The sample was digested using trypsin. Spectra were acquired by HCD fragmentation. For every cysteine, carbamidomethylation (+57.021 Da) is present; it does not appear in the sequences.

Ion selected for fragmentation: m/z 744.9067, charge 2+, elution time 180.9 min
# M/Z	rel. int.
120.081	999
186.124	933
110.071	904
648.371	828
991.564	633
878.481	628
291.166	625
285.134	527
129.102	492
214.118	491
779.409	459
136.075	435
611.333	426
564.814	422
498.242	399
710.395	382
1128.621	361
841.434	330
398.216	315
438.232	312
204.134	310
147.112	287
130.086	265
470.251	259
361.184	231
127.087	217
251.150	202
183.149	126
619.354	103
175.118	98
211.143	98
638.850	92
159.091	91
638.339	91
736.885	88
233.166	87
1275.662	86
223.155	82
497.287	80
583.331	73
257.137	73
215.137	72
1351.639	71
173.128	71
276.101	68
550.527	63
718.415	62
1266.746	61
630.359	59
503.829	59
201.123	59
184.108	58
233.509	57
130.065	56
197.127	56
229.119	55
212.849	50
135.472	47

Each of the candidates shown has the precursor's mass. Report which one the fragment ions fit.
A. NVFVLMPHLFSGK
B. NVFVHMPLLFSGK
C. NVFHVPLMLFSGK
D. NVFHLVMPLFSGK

D, sequence NVFHLVMPLFSGK. In terms of matched b and y ions, the counts are 9 for A, 9 for B, 11 for C and 17 for D.

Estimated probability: 0.99
Annotated peaks: 110.071 is imm H; 120.081 is imm F; 129.102 is y1-H2O; 130.086 is y1-NH3; 147.112 is y1; 183.149 is PL-CO internal; 186.124 is a2; 204.134 is y2; 211.143 is PL internal; 214.118 is b2; 223.155 is HL-CO internal; 251.150 is HL internal; 257.137 is FH-CO internal; 285.134 is FH internal; 291.166 is y3; 361.184 is b3; 398.216 is FHL internal; 438.232 is y4; 470.251 is a4; 497.287 is VFHL internal; 498.242 is b4; 564.814 is y10^2; 583.331 is a5; 611.333 is b5; 630.359 is y6-H2O; 638.339 is y11^2; 648.371 is y6; 710.395 is b6; 779.409 is y7; 841.434 is b7; 878.481 is y8; 991.564 is y9; 1128.621 is y10